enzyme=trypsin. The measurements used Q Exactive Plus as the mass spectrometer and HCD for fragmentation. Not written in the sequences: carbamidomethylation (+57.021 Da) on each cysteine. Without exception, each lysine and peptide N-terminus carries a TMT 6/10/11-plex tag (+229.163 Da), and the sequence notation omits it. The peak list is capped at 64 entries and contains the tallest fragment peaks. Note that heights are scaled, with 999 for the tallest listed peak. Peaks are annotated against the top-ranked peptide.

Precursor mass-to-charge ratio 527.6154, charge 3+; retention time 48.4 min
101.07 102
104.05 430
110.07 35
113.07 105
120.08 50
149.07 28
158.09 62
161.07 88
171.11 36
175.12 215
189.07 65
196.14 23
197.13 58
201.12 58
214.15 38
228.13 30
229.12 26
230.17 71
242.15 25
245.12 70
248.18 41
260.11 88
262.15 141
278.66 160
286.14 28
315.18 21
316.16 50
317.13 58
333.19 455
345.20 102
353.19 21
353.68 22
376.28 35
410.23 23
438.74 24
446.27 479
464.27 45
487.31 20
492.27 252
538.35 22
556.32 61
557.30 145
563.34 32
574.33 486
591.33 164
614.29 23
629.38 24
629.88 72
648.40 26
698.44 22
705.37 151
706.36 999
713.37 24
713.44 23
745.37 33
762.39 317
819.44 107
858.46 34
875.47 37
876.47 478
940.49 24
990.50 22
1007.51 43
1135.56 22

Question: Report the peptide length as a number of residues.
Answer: Residue count: 12.

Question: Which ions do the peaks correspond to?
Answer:
- 175.12: y1
- 262.15: y2
- 333.19: y3
- 446.27: y4
- 574.33: y5
- 705.37: y6
- 353.19: y6++
- 762.39: y7
- 875.47: y8
- 990.50: y9
- 345.20: b1
- 492.27: b2
- 591.33: b3
- 706.36: b4
- 819.44: b5
- 876.47: b6
- 1007.51: b7
- 1135.56: b8
- 158.09: y1-NH3
- 245.12: y2-NH3
- 315.18: y3-H2O
- 316.16: y3-NH3
- 556.32: y5-H2O
- 557.30: y5-NH3
- 278.66: y5-H2O++
- 745.37: y7-NH3
- 858.46: b6-H2O
- 464.27: a2
- 563.34: a3
- 161.07: internal GM-CO
- 171.11: internal LG
- 189.07: internal GM
- 201.12: internal DL-CO
- 214.15: internal QI-CO
- 229.12: internal DL
- 242.15: internal QI
- 260.11: internal MQ
- 286.14: internal DLG
- 317.13: internal GMQ
- 101.07: immonium Q
- 104.05: immonium M
- 120.08: immonium F
- 230.17: cleaved tag

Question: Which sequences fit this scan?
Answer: DFVDLGMQIASR (confident, 99%)